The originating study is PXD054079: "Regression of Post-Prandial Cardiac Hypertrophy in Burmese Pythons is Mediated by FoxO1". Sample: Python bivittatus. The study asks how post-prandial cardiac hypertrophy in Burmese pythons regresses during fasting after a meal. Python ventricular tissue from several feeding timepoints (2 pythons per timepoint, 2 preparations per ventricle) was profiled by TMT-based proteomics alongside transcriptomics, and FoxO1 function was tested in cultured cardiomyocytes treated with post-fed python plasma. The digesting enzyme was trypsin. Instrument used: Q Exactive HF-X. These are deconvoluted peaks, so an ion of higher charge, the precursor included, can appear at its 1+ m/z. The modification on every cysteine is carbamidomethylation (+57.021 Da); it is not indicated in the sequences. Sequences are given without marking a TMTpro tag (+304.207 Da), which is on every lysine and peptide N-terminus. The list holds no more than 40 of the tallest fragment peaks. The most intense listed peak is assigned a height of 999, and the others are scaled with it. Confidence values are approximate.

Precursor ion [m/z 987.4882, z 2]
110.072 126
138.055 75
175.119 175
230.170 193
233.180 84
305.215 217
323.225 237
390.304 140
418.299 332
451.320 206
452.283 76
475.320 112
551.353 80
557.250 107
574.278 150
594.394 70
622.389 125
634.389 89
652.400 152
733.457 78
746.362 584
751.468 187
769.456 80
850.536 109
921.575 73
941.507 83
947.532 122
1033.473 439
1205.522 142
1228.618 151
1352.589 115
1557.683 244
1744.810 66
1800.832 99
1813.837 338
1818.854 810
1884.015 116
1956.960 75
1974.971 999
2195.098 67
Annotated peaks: 175.119 -> y1 | 305.215 -> cleaved tag | 390.304 -> a1 | 418.299 -> b1 | 475.320 -> b2 | 557.250 -> y5-17 | 574.278 -> y5 | 594.394 -> a3 | 622.389 -> b3 | 746.362 -> y7 | 769.456 -> b4 | 941.507 -> b6 | 1033.473 -> y10 | 1205.522 -> y12 | 1228.618 -> b9 | 1352.589 -> y13
Candidate: LGFFGDATDATPAACR [0.99]
Modified residues: only the fixed ones | Formula: C80[13C]7H133N21[15N]2O27S | Calculated mass: 1972.9638 Da | Explained intensity: 39%